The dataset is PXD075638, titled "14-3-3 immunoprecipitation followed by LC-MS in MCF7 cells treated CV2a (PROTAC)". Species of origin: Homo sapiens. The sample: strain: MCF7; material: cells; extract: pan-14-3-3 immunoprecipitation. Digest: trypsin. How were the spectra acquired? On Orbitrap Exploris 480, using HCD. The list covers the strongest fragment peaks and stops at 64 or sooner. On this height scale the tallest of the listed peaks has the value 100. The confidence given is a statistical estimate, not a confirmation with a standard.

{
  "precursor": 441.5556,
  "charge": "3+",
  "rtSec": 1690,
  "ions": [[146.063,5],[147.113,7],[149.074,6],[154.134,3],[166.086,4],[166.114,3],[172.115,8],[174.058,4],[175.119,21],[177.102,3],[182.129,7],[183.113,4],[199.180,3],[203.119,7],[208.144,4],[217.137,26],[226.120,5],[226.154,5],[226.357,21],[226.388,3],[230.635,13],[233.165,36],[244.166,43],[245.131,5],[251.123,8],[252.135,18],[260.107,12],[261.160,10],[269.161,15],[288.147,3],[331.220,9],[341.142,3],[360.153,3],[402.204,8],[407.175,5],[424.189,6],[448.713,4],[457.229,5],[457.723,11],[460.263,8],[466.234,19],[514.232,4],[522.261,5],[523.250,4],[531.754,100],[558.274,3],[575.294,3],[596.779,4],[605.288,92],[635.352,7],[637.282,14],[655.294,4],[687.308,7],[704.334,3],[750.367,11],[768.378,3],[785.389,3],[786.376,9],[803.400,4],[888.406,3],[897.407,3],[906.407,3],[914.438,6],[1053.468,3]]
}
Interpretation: IFMQVEDERR (0.99)
PTMs: none
Elemental formula: C56H91N17O18S
Backbone bonds with an ion: 9 of 9
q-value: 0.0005
Source protein: Myosin-10 (MYH10, P35580)
Measured neutral mass: 1321.645 Da
Termini: one end was not made by the enzyme
Fragment annotation:
y_8(2+)	531.75
y_9(2+)	605.29
a_2	233.17
y_1	175.12
y_7(2+)	466.23
y_3(2+)	230.64
MQ internal	260.11
y_7-NH3(2+)	457.72
b_2	261.16
y_2	331.22
y_6-NH3	786.38
y_3	460.26
y_6(2+)	402.20
y_5-NH3	687.31
y_7-NH3	914.44
y_7-H2O(2+)	457.23
FMQ internal	407.18
y_6	803.40
y_9-NH3(2+)	596.78
y_5	704.33
y_6-H2O	785.39
y_4(2+)	288.15
y_2(2+)	166.11
y_4	575.29